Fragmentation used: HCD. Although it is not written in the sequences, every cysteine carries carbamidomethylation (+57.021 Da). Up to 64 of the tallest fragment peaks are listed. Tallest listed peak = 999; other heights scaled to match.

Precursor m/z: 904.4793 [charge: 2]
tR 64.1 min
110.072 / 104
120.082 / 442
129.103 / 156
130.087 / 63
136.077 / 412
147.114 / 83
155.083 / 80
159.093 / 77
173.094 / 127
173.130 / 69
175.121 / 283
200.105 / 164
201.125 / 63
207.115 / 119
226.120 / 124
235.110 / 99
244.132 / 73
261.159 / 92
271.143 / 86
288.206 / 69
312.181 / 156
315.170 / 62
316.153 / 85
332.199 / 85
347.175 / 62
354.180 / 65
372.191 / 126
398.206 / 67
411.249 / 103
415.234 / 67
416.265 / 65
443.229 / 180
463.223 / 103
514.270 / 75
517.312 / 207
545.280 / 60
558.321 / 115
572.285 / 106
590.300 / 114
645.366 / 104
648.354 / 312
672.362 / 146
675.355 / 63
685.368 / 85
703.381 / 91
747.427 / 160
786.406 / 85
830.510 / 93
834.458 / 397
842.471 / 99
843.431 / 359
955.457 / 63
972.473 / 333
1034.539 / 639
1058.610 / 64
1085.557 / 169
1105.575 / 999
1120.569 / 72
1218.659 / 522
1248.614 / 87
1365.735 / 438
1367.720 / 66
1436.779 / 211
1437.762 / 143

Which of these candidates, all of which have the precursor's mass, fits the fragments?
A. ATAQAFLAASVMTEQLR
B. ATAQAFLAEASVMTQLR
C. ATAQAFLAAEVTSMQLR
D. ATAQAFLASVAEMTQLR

B, i.e. ATAQAFLAEASVMTQLR.

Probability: 0.99
Ion assignments:
- imm(F), 120.082
- b2-H2O, 155.083
- b2, 173.094
- y1, 175.121
- AQ internal, 200.105
- b3-H2O, 226.120
- b3, 244.132
- AQA internal, 271.143
- y2, 288.206
- AFL internal, 332.199
- QAF internal, 347.175
- b4-H2O, 354.180
- b4, 372.191
- a5, 415.234
- y3, 416.265
- b5, 443.229
- y4, 517.312
- b6-H2O, 572.285
- b6, 590.300
- y5, 648.354
- b7-H2O, 685.368
- b7, 703.381
- y6, 747.427
- y7, 834.458
- y9, 1034.539
- y10, 1105.575
- y11, 1218.659
- y12, 1365.735
- y13, 1436.779